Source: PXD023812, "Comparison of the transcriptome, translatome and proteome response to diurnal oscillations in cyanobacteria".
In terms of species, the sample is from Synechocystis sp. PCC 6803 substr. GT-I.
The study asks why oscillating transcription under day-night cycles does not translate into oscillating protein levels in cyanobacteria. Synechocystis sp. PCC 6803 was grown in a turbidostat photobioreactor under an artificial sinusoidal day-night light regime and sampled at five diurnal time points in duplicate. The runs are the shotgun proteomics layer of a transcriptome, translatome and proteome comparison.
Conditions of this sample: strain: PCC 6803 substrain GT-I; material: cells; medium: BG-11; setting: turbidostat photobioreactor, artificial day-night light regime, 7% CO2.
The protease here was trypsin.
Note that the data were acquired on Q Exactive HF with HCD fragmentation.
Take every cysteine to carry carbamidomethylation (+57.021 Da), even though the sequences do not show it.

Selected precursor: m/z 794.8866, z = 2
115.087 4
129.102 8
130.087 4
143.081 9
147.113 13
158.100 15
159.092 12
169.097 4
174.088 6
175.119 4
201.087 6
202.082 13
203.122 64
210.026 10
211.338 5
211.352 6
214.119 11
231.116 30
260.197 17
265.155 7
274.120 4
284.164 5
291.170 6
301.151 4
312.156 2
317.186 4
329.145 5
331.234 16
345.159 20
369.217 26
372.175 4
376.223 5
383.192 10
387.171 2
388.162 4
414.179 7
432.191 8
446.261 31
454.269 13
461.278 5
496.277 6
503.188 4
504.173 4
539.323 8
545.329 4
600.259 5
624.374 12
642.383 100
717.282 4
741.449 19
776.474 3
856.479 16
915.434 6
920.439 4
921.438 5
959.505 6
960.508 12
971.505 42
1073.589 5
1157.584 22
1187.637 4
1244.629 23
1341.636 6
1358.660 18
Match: MVNSWDDVPVN[+0.9840]ALK
Probability: 0.99
Mass error: -1.0 ppm | Intensity explained: 69% | Backbone bonds with an ion: 12 of 13 | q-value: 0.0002 | Protein match: Ssl2717 protein (ssl2717, P74146) | Organism: Synechocystis sp. | Neutral mass: 1587.759 Da | Residues whose order the peaks leave open: M1-V2
Fragment annotation: {"y1": 147.113, "y2": 260.197, "y3": 331.234, "y4": 446.261, "y5": 545.329, "y6": 642.383, "y7": 741.449, "y8": 856.479, "y9": 971.505, "y10": 1157.584, "y12": 1358.660, "b2": 231.116, "b3": 345.159, "b4": 432.191, "y1-18": 129.102, "y1-17": 130.087, "y12-17": 1341.636, "b4-18": 414.179, "b5-18": 600.259, "a2": 203.122, "NS-28 internal": 174.088, "NS internal": 202.082, "VN internal": 214.119, "SW internal": 274.120, "VNS internal": 301.151, "DVP internal": 312.156, "PVN[+0.9840]A internal": 383.192, "NSW internal": 388.162, "PVN[+0.9840]AL internal": 496.277, "NSWD internal": 503.188, "SWDD internal": 504.173, "imm(W)": 159.092}